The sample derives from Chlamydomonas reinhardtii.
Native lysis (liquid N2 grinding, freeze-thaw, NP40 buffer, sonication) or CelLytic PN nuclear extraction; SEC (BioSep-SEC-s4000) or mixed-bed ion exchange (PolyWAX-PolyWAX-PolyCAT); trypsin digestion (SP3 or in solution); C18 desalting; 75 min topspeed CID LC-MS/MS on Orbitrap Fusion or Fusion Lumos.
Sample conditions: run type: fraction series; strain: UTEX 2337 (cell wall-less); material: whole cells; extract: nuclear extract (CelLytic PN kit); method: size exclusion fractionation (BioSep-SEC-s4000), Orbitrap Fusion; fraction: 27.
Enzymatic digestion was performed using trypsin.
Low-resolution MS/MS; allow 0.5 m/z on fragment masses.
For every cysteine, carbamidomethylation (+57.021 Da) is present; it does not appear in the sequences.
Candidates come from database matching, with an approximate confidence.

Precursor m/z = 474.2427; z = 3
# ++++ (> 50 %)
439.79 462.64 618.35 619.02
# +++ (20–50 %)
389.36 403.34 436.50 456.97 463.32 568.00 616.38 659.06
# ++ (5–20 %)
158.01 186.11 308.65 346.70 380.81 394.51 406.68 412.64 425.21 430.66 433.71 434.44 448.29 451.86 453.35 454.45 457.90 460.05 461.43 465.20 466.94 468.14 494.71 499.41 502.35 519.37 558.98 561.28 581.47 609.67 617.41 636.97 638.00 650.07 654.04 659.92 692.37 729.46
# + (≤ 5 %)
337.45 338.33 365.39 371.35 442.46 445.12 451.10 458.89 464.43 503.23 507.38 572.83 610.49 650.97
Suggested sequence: NATHHMINGANLK, high, 99%
Elemental formula: C59H97N21O18S; Calculated mass: 1419.7041 Da; Precursor mass error: +1.5 ppm; Backbone bonds with an ion: 10 of 12; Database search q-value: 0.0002; Protein: Phosphoglycerate dehydrogenase (CHLRE_07g344550v5, A0A2K3DKU5); Protein positions: 304-316; Organism: Chlamydomonas reinhardtii; Observed mass: 1419.706 Da
What each peak is: a2 (158.01); b2 (186.11); y6²⁺ (308.65); b6²⁺ (346.70); y7²⁺ (365.39); b7²⁺ (403.34); y12³⁺ (436.50); y9²⁺ (499.41); y5 (502.35); y5+i (503.23); b5 (561.28); y10²⁺ (568.00); b11²⁺ (581.47); y6 (616.38); y6+i (617.41); y11²⁺ (618.35); b12²⁺ (638.00); y12²⁺ (654.04); b6 (692.37); y7 (729.46)